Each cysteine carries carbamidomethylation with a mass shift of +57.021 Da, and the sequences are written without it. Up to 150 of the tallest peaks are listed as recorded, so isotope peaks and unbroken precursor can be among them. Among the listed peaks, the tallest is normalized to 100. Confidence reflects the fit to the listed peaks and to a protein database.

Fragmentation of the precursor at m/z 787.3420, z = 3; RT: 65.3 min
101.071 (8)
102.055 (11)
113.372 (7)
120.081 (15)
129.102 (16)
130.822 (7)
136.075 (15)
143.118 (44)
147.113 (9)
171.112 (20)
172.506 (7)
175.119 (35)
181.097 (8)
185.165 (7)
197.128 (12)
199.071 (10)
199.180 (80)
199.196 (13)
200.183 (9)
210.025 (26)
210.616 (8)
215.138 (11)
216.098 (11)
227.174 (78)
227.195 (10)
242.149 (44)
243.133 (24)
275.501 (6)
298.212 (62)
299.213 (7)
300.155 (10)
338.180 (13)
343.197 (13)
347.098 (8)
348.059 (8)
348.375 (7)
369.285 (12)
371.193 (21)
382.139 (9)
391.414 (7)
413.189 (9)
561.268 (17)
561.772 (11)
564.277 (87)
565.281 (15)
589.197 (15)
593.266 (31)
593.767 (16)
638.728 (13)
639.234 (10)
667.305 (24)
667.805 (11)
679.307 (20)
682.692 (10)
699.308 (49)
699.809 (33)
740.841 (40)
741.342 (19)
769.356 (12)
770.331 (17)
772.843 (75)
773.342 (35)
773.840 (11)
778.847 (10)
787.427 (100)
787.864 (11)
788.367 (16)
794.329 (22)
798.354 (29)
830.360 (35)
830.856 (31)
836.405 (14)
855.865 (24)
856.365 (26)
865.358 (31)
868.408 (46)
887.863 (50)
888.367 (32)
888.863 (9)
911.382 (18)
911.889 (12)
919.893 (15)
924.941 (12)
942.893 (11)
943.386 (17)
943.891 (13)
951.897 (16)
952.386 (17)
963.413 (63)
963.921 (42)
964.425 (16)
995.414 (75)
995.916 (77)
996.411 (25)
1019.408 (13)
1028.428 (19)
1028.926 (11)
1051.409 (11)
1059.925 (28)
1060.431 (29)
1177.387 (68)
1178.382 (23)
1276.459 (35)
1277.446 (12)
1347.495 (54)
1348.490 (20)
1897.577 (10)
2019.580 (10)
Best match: AGLESQDDFPDM(ox)STEEFNRR - 0.90
Molecular formula: C97H146N28O39S | Monoisotopic mass: 2359.0023 Da | Share of listed intensity explained: 45% | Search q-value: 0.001 | Protein: ATP-dependent 6-phosphofructokinase (PFK, A0A176VE92) | Organism: Marchantia polymorpha
Peak identities: y1 +R at 175.119 | y9(2+) at 593.266 | y11(2+) +PD at 699.308 | y12(2+) +F at 772.843 | y13(2+) +D at 830.360 | y14(2+) +D at 887.863 | y15(2+) +Q at 951.897 | y16(2+) +S at 995.414 | y17(2+) +E at 1059.925 | b3 +AGL at 242.149 | b4 +E at 371.193 | b9 at 963.413 | y9-CH4SO(2+) at 561.268 | y11-CH4SO(2+) at 667.305 | y12-CH4SO(2+) at 740.841 | y13-CH4SO(2+) at 798.354 | y14-CH4SO(2+) at 855.865 | y15-CH4SO(2+) at 919.893 | y15-H2O(2+) at 942.893 | y15-NH3(2+) at 943.386 | y17-NH3(2+) at 1051.409 | a2 at 101.071 | a4 at 343.197 | internal GLE at 300.155 | imm E at 102.055 | imm F at 120.081 | y9-CH4SO(2+) 13C at 561.772 | y9(2+) 13C at 593.767 | y11-CH4SO(2+) 13C at 667.805 | y11(2+) 13C at 699.809 | y12-CH4SO(2+) 13C at 741.342 | y12(2+) 13C at 773.342 | y12(2+) 13C2 at 773.840 | y13(2+) 13C at 830.856 | y14-CH4SO(2+) 13C at 856.365 | y14(2+) 13C at 888.367 | y14(2+) 13C2 at 888.863 | y15-NH3(2+) 13C at 943.891 | b9 13C at 964.425 | y16(2+) 13C at 995.916 | y16(2+) 13C2 at 996.411 | y17(2+) 13C at 1060.431

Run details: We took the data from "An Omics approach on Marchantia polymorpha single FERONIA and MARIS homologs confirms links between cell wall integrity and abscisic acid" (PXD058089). Sample organism: Marchantia polymorpha. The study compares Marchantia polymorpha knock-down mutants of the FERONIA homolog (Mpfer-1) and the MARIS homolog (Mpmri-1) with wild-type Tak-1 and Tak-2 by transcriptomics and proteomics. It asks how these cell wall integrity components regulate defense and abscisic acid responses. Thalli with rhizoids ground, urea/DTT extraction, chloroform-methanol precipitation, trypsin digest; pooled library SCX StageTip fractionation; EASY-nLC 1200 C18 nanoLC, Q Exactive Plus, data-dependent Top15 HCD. Digest: trypsin. Instrument used: Q Exactive Plus. Fragmentation used: HCD.